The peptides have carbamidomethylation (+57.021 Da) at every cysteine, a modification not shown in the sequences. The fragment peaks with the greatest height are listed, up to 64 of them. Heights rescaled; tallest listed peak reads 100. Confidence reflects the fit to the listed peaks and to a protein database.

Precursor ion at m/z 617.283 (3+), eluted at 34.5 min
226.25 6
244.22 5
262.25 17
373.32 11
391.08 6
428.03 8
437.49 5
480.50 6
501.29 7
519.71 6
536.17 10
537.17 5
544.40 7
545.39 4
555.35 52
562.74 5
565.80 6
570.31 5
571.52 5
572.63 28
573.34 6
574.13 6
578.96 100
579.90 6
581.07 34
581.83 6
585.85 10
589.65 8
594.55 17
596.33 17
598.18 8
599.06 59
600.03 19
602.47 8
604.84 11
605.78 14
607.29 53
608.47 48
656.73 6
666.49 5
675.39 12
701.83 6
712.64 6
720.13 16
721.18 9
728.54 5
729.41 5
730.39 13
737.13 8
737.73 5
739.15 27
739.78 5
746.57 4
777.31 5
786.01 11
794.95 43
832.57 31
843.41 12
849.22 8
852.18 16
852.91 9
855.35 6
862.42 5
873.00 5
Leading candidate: DAGEKDKEQELSEEDK 99%
PTMs: none | Formula: C74H120N20O35 | Calculated mass: 1848.8225 Da | Intensity explained: 41% | Backbone bonds with an ion: 8 of 15 | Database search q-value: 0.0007 | Source protein: 26S proteasome non-ATPase regulatory subunit 2 (Psmd2, Q8VDM4) | Position in protein: 35-50 | Organism: Mus musculus | Observed mass: 1848.827 Da | Order not fixed by the main ion series: G3-K5, D6-E8, S12-E14, D15-K16
Ions assigned: 578.96 [y_15^3]; 607.29 [y_5]; 555.35 [y_14^3]; 794.95 [b_14^2]; 832.57 [y_14^2]; 262.25 [y_2]; 730.39 [b_13^2 or y_12-18^2]; 675.39 [y_11^2]; 843.41 [b_15-18^2]; 373.32 [b_4 or y_3-18]; 786.01 [b_14-18^2]; 849.22 [y_7]; 565.80 [b_10^2]; 437.49 [b_8^2]

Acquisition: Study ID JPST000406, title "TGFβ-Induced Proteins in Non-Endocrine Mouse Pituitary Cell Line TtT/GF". Sample organism: Mus musculus. Enzyme used for proteolysis: trypsin. Data were collected on LTQ Orbitrap. Low-resolution MS/MS; allow 0.5 m/z on fragment masses.